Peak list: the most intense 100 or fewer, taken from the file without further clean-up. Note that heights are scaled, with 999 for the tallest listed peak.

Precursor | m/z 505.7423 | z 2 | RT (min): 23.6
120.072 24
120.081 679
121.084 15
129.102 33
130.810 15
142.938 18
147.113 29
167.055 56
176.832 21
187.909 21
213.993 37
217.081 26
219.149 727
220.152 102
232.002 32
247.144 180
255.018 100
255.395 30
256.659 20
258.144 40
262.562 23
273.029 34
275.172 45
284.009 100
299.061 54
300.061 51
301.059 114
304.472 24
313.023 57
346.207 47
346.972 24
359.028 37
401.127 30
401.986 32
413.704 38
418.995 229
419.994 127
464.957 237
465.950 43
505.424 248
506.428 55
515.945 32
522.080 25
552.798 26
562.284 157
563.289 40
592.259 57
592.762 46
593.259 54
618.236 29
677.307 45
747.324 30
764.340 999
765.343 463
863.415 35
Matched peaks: 147.113 y1 | 275.172 y2 | 346.207 y3 | 562.284 y5 | 677.307 y6 | 764.340 y7 | 863.415 y8 | 247.144 b2 | 129.102 y1-18 | 258.144 y2-17 | 747.324 y7-17 | 219.149 a2 | 217.081 int(SE) | 120.081 immonium F | 121.084 immonium F 13C | 220.152 a2 13C | 563.289 y5 13C | 765.343 y7 13C
Top hit: FVSDSEAQK
Confidence: 99%
Other contenders: none found
Modifications: none | Chemical formula: C43H67N11O17 | Precursor mass error: -1.6 ppm | Matched intensity: 63% | From protein: Prolyl 4-hydroxylase subunit alpha-3 (P4HA3, Q7Z4N8) | Protein positions: 354-362 | Organism: Homo sapiens

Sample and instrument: The sample material stems from Homo sapiens. Fragmentation | HCD.